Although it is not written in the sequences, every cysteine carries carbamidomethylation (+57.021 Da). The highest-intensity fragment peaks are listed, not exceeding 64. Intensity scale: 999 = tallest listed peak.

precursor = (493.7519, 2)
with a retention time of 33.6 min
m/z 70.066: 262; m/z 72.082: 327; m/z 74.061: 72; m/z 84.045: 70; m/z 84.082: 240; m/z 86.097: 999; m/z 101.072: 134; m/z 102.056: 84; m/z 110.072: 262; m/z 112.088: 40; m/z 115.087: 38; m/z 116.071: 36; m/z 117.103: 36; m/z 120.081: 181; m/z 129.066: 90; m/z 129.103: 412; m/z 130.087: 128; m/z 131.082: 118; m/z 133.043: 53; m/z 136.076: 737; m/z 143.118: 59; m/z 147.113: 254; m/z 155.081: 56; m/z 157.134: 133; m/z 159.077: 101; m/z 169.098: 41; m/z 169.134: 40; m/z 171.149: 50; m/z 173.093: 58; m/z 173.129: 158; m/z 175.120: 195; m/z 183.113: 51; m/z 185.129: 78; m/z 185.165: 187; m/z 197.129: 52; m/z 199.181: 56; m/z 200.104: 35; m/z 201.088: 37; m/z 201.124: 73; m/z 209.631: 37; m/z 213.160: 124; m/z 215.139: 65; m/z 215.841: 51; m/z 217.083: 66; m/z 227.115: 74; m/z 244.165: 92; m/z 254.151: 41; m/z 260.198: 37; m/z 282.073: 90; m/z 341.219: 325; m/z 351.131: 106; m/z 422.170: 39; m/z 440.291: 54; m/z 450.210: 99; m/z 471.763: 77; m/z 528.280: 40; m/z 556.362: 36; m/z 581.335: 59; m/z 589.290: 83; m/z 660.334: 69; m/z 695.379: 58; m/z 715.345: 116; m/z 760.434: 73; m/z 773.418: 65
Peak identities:
ion	m/z
y1	147.113
y2	244.165
y3	341.219
y4	440.291
y6	715.345
b2	159.077
y1-H2O	129.103
y1-NH3	130.087
b3-H2O	254.151
a2	131.082
Imm-P	70.066
Imm-V	72.082
Imm-K-NH3	84.082
Imm-L/I	86.097
Imm-C(cam)	133.043
Proposed peptides:
- ASICDVPPK - 99%
Calculated monoisotopic mass: 985.4903 Da
Bond coverage: 6 of 8
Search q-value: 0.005
Protein match: Tubulin beta chain (TUB, D8LIS2)
Protein's organism: Ectocarpus siliculosus
Neutral mass: 985.489 Da

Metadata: Material from Ectocarpus siliculosus was analysed. Sample details: strain: Ec32; material: histones from isolated nuclei; extract: acid-extracted histones, SDS-PAGE gel band, protease digest. Protease: trypsin. Peptides were fragmented with HCD and the spectra were recorded on Q Exactive HF-X.